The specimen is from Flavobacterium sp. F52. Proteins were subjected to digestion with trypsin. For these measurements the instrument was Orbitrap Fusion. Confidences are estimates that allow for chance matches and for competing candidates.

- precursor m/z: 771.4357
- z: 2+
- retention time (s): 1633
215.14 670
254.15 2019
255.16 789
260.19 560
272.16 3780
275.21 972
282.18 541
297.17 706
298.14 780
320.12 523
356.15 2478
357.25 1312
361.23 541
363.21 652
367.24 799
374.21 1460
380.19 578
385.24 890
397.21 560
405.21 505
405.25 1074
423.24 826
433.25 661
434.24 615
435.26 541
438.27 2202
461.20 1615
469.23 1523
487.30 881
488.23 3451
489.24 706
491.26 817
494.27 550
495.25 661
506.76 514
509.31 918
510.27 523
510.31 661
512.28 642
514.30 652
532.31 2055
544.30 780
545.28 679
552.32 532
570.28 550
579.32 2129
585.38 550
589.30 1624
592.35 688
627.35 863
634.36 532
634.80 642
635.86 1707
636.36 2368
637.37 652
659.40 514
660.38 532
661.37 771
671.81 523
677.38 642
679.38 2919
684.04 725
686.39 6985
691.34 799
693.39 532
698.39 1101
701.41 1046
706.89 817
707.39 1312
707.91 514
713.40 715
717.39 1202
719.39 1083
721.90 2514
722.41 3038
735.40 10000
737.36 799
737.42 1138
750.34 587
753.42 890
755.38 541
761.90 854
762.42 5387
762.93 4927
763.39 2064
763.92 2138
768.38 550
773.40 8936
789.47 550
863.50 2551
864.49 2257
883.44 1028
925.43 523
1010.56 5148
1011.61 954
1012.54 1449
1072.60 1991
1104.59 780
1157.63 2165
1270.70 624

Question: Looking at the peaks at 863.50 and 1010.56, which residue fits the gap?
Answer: The residue matching the gap of 147.06 is phenylalanine (F), residue mass 147.07.

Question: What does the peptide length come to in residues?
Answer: Residues: 13.

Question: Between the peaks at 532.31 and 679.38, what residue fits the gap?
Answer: The match is phenylalanine (F): gap 147.07, residue mass 147.07.

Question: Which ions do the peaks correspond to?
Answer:
275.21 → y2
438.27 → y3
509.31 → y4
735.40 → y6
863.50 → y7
1010.56 → y8
1157.63 → y9
579.32 → y9(2+)
1270.70 → y10
635.86 → y10(2+)
686.39 → y11(2+)
721.90 → y12(2+)
272.16 → b3
385.24 → b4
532.31 → b5
679.38 → b6
1104.59 → b10
698.39 → b12(2+)
717.39 → y6-18
423.24 → y7-18(2+)
627.35 → y10-17(2+)
677.38 → y11-18(2+)
713.40 → y12-17(2+)
254.15 → b3-18
367.24 → b4-18
514.30 → b5-18
661.37 → b6-18
789.47 → b7-18
544.30 → b10-17(2+)
762.93 → precursor-17(2+)
215.14 → internal TL
298.14 → internal PEA
461.20 → internal PEAY
589.30 → internal PEAYK
636.36 → y10(2+) M+1
722.41 → y12(2+) M+1

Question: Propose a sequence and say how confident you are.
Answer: VATLFFKPEAYKK
Conf.: secure

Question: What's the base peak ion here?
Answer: m/z 735.40 represents y6, namely the last 6 residues (PEAYKK), charge 1+.

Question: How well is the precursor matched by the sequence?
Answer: Theoretical m/z = 771.4400, thus error = -5.5 ppm.

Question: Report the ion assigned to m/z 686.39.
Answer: m/z 686.39, ion y11(2+), the last 11 residues (TLFFKPEAYKK), charge 2+.

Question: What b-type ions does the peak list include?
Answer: b3, b4, b5, b6, b10 and b12.